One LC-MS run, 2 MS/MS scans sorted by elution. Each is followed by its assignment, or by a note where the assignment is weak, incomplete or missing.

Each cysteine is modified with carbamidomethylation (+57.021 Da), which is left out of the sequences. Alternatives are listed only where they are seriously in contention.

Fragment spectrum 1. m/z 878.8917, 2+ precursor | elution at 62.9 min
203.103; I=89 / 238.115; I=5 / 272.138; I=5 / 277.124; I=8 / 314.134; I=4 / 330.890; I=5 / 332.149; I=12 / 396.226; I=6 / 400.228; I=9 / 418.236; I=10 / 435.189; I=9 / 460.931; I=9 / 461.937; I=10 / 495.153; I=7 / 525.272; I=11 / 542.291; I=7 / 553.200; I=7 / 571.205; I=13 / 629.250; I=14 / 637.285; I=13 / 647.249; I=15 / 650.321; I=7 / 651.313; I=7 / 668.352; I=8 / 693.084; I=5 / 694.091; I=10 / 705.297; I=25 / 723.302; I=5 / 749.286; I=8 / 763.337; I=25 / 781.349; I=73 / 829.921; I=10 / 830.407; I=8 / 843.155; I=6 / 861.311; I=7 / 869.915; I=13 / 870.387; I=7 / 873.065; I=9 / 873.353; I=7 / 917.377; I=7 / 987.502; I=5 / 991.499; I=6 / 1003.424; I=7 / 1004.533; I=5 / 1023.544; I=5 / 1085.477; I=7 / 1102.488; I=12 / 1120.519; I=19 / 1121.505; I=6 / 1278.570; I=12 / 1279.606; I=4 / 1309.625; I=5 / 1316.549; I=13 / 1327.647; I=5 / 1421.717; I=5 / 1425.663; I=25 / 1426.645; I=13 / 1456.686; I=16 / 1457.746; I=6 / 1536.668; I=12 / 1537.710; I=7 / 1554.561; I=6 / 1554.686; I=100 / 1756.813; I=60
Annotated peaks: y2 +PS at 203.103; y3 +E at 332.149; y6 +SAF at 637.285; y13 at 1316.549; b6 at 542.291; b12 at 1120.519; b14 +SA at 1278.570; b15 +F at 1425.663; b16 +E at 1554.686; y3-H2O at 314.134; b6-NH3 at 525.272; b8-NH3 at 749.286; b10-NH3 at 917.377; b11-H2O at 1003.424; b12-H2O at 1102.488; b15-H3PO4 at 1327.647; b16-H3PO4 at 1456.686; b16-H2O at 1536.668; p-NH3 2+ at 870.387; internal-SAFE at 435.189
Leading candidate: QAAGLTGS(ph)PASVSAFEPS
ID confidence: 0.70

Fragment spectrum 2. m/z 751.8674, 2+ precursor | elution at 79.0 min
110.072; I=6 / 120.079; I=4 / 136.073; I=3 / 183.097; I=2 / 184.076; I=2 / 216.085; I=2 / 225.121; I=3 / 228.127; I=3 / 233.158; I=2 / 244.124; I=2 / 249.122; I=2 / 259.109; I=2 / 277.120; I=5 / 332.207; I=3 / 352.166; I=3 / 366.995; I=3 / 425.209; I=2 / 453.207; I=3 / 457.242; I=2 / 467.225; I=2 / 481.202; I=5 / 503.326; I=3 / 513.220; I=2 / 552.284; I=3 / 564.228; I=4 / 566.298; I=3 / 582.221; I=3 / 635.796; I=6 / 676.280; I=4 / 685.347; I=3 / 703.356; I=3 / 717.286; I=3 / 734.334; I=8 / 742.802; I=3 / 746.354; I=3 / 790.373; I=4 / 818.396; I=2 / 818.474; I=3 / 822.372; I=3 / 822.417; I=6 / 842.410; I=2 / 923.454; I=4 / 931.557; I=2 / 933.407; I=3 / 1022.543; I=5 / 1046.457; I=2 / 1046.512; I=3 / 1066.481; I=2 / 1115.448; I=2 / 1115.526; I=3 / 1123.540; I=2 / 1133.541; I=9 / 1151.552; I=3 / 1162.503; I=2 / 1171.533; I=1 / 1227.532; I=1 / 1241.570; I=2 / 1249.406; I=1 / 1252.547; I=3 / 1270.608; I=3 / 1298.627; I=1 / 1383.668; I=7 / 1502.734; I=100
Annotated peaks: y4 at 457.242; y6 +DI at 685.347; y7 +H at 822.417; y8 +T at 923.454; y9 +V at 1022.543; y10 +E at 1151.552; y11 +F at 1298.627; b3 +GFF at 352.166; b4 +E at 481.202; b7 +VTH at 818.396; b8 +D at 933.407; b9 +I at 1046.512; b10 +S at 1133.541; b11 +H at 1270.608; b11 2+ at 635.796; b12 +L at 1383.668; b10-H2O at 1115.526; p at 1502.734; internal-VTHD at 453.207; internal-EVTH at 467.225; immonium H at 110.072; immonium F at 120.079
Leading candidate: GFFEVTHDISHLT
ID confidence: 0.99
Chemical formula: C69H99N17O21
Precursor error: +0.1 ppm
Matched intensity: 62%
Bond coverage: 11 of 12

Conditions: Sample conditions: organism: Physcomitrella patens. Protein digestion was performed with trypsin. The measurements were made on TripleTOF 5600.